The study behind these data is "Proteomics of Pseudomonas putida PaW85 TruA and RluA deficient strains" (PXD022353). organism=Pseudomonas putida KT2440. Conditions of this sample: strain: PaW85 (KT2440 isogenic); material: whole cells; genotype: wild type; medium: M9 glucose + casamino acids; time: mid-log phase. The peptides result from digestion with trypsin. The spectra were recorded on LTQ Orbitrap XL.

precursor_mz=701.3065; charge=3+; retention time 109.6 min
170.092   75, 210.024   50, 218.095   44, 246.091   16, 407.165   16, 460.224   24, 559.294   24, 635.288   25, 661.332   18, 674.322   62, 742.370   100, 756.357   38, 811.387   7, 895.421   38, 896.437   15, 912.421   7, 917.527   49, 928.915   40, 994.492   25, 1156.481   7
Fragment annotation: y4 at 460.224 | y5 at 559.294 | y6 at 674.322 | y7 at 811.387 | y8 at 912.421 | y10 at 1156.481 | y11 2+ at 635.288 | y13 2+ at 756.357 | y16 2+ at 928.915 | b2 at 246.091 | a2 at 218.095
Possible identities: {"NMDTEIELDETHDVGNNR": 0.99}
Chemical formula: C83H132N26O36S; Theoretical neutral mass: 2100.9018 Da; Precursor mass error: -2.0 ppm; Bonds covered: 9 of 17; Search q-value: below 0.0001; Source protein: Uncharacterized protein (PP_3106, Q88I93); Protein positions: 517-534; Neutral mass: 2100.898 Da; Order taken from the database: N1-M2, D3-E5, I6-E7, D9-E10, G15-R18